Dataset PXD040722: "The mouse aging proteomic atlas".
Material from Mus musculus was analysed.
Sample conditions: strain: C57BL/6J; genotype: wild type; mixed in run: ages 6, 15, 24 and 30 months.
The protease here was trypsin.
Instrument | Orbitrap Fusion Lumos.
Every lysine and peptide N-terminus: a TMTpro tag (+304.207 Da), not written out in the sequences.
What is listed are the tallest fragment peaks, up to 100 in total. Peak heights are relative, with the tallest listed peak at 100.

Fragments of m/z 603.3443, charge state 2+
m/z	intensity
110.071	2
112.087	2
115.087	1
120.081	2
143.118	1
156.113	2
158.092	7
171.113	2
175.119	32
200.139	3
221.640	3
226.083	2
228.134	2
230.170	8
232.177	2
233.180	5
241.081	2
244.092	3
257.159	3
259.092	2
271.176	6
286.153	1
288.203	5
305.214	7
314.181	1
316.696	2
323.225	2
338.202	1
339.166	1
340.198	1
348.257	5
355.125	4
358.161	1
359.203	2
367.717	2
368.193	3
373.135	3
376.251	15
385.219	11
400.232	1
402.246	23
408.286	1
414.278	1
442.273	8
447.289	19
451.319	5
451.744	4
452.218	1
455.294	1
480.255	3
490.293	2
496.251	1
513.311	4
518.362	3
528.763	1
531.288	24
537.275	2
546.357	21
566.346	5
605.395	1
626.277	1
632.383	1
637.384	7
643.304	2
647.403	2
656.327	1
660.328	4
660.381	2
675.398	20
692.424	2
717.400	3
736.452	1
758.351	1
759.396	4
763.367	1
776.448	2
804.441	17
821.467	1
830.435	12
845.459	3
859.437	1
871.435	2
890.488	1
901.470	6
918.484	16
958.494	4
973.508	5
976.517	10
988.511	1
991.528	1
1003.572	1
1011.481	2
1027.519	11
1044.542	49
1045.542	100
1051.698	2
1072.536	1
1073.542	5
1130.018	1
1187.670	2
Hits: {"AAVEENLR": "99%"}
Calculated monoisotopic mass: 1204.6736 Da
Intensity explained: 47%
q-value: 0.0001
Organism: Mus musculus
Residues the ladder does not order: none
Identified fragments: 112.087 (imm(R-NH3)), 143.118 (internal AV-CO), 158.092 (y1-NH3), 171.113 (internal AV), 175.119 (y1), 200.139 (internal NL-CO), 226.083 (internal EN-H2O), 228.134 (internal NL), 241.081 (internal EE-H2O), 244.092 (internal EN), 259.092 (internal EE), 271.176 (y2-NH3), 288.203 (y2), 305.214 (whole tag), 348.257 (a1), 355.125 (internal EEN-H2O), 358.161 (internal VEE), 373.135 (internal EEN), 376.251 (b1), 385.219 (y3-NH3), 402.246 (y3), 447.289 (b2), 518.362 (a3), 531.288 (y4), 546.357 (b3), 643.304 (y5-NH3), 647.403 (a4), 660.328 (y5), 675.398 (b4), 759.396 (y6), 776.448 (a5), 804.441 (b5), 830.435 (y7), 890.488 (a6), 918.484 (b6)